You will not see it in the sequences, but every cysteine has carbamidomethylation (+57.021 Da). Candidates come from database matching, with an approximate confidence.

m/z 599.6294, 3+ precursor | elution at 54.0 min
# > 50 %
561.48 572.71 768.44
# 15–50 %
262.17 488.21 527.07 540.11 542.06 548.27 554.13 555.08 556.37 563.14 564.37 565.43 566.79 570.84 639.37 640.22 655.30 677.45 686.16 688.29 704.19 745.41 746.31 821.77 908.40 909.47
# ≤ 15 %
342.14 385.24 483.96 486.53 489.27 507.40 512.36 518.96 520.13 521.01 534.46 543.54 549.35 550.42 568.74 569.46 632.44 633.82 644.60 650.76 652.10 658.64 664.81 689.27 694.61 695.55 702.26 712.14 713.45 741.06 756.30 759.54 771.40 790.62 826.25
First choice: DM[Oxidation]KELAGKYGSLPEDK 99%
Modifications: oxidation on M2
Molecular formula: C77H125N19O28S
Cleavages seen: 9 of 15
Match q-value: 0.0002
Source protein: Putative phosphoserine aminotransferase (SPAC1F12.07, Q10349)
Residues: 134-149
Order not fixed by the main ion series: K3-E4, L5-G7, S11-L12, P13-E14, D15-K16
Identified fragments:
* 561.48 = y15+++
* 488.21 = y4
* 745.41 = y7
* 908.40 = y8
* 262.17 = y2
* 746.31 = y7 isotope
* 639.37 = y12++
* 655.30 = b12++
* 688.29 = y6
* 489.27 = y4 isotope
* 518.96 = y9++
* 689.27 = y6 isotope
* 512.36 = y14+++

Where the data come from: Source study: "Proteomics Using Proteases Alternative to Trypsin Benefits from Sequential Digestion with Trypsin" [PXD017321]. Sample from Schizosaccharomyces pombe OY26. The peptide ions were fragmented by CID; the mass spectrometer was LTQ Orbitrap Elite. Fragment tolerance: 0.5 m/z.